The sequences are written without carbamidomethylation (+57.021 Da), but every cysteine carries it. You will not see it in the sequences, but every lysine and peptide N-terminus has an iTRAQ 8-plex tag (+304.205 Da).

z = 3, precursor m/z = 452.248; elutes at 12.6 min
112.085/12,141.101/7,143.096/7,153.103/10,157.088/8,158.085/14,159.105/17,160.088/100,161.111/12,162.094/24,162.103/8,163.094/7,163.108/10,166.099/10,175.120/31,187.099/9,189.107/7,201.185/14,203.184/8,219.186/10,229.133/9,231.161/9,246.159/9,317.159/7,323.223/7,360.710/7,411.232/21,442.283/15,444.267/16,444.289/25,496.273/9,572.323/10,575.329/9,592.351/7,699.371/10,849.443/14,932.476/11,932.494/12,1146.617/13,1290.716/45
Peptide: RMQEM[Oxidation]IAR, 90%
Calculated mass: 1353.7164 Da | Explained intensity: 20% | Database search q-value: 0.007 | Order not shown by the fragments: M5-I6
Fragment ions: 112.085 immonium R-NH3; 175.120 y1; 229.133 y2-NH3; 231.161 b1 2+; 246.159 y2; 360.710 b3 2+; 575.329 b2-NH3; 592.351 b2; 849.443 b4; 932.494 b5-CH4SO

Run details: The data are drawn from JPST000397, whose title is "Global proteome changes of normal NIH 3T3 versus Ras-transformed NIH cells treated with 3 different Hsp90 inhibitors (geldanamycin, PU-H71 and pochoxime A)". The material is from Mus musculus. Proteins were proteolysed with trypsin. The instrument used was TripleTOF 5600.